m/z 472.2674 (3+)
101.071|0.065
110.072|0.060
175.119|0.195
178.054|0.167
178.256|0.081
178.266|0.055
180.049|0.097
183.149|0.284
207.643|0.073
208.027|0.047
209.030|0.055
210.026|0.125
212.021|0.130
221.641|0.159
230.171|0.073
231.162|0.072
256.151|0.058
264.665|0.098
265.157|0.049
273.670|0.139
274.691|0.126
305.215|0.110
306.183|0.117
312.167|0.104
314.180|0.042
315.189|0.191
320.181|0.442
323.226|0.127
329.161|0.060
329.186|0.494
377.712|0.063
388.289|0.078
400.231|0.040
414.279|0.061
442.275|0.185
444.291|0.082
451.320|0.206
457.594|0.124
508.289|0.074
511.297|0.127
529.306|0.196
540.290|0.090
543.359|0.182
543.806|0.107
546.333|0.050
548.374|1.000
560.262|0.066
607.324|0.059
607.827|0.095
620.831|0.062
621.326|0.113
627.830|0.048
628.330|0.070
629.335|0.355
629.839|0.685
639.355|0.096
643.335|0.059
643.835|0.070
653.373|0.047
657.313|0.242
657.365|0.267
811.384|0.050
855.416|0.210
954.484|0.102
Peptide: [+304.2071]-RVPTPC[+57.0215]APGR - near certain
Modified residues: a TMTpro tag on the N-terminus and carbamidomethylation on C6 | Calculated mass: 1413.7835 Da | Precursor error: -2.2 ppm | Matched intensity: 17% | Bonds covered: 7 of 9 | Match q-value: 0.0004 | Protein match: Latent-transforming growth factor beta-binding protein 4 (Ltbp4, Q8K4G1) | Taxon: Mus musculus | Neutral mass: 1413.780 Da
Annotation: 175.119 -> y_1, 231.162 -> b_1(2+), 305.215 -> tag ion, 312.167 -> y_3-17, 329.161 -> y_6(2+), 400.231 -> y_4, 508.289 -> b_6(2+), 543.359 -> b_2-17, 543.806 -> b_7(2+), 560.262 -> y_5, 657.313 -> y_6, 855.416 -> y_8, 954.484 -> y_9

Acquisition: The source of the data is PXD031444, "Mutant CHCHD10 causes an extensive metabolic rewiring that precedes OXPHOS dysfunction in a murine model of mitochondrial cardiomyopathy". Taxonomy: Mus musculus. Protein cleavage by trypsin. Data were collected with HCD fragmentation on Orbitrap Fusion Lumos.